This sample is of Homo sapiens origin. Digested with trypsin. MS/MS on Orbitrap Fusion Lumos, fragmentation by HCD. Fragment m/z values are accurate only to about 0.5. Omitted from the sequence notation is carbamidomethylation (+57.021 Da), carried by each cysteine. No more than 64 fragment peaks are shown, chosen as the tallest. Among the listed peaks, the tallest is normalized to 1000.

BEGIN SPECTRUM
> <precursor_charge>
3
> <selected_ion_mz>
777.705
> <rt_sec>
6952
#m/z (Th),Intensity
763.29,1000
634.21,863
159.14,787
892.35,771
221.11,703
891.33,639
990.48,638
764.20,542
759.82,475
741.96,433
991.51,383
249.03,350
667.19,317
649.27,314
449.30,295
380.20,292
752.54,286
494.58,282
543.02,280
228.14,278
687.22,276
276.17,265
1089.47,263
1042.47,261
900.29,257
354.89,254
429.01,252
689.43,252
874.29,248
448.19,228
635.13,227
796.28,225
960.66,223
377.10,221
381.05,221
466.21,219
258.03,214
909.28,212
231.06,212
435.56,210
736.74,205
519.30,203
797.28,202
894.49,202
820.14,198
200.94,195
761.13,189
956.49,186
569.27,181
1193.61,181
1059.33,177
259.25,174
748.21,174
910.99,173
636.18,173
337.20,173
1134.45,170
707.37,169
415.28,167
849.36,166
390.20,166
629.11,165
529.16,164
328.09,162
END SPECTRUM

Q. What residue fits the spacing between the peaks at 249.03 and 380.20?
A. Measured gap 131.17 versus residue mass 131.04: a match to methionine (M).

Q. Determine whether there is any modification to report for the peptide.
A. No, nothing to report.

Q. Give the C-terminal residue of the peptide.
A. Residue: arginine (R).

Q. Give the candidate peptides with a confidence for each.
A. TFMASEFLDWLVQEGEATTR
ID confidence: 99%

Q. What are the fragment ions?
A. 763.29: y7, 634.21: y6, 159.14: immonium W, 221.11: a2, 891.33: y8, 990.48: y9, 764.20: y7 13C, 759.82: y13(2+), 991.51: y9 13C, 249.03: b2, 667.19: b6, 649.27: b6-H2O, 380.20: b3, 276.17: y2, 1042.47: b9 or y18(2+), 874.29: y8-NH3, 448.19: y4, 635.13: y6 13C, 796.28: b7-H2O, 377.10: y3, 909.28: b8-H2O, 231.06: b2-H2O, 849.36: b14(2+)

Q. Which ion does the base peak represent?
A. m/z 763.29 is due to y7, that is, the last 7 residues (EGEATTR), charge 1+.